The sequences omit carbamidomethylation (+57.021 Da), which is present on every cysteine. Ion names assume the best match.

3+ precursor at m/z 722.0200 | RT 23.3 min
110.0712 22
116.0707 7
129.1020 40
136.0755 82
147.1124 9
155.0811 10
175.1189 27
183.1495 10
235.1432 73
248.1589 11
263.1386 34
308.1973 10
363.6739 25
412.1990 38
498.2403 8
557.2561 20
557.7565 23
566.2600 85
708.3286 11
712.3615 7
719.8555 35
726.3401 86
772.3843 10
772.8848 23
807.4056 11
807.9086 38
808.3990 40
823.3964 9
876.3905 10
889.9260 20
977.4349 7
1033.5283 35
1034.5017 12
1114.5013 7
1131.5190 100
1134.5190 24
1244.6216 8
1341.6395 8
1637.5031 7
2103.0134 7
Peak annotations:
175.1189,y1
498.2403,y4
876.3905,y7
977.4349,y8
1131.5190,y10
566.2600,y10++
1341.6395,y12
719.8555,y13++
726.3401,b8
363.6739,b8++
823.3964,b9
412.1990,b9++
1033.5283,b11
1114.5013,y10-NH3
557.2561,y10-H2O++
557.7565,y10-NH3++
708.3286,b8-H2O
155.0811,internal-PG
308.1973,internal-PPL
110.0712,H immonium
136.0755,Y immonium
Match: (pyro)-QGKTGAEAPPLPGTSQYGHER (prob. 90%)
Modifications: cyclisation to pyroglutamate on the N-terminus | Molecular formula: C93H142N28O32 | Mass error: +1.7 ppm | Protein match: CMRF35-like molecule 9 (CD300LG, Q6UXG3) | Neutral mass: 2163.038 Da | Order not fixed by the main ion series: Q1-A8, P10-L11, P12-G13, S15-Y17, G18-E20

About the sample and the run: The biological source of the sample is Homo sapiens. Sample conditions: material: urine; clinical group: healthy; extract: protein fraction (ultrafiltration retentate, digested); fraction: fraction 6; method: LC-MS/MS, Q Exactive. The peptide ions were fragmented by HCD.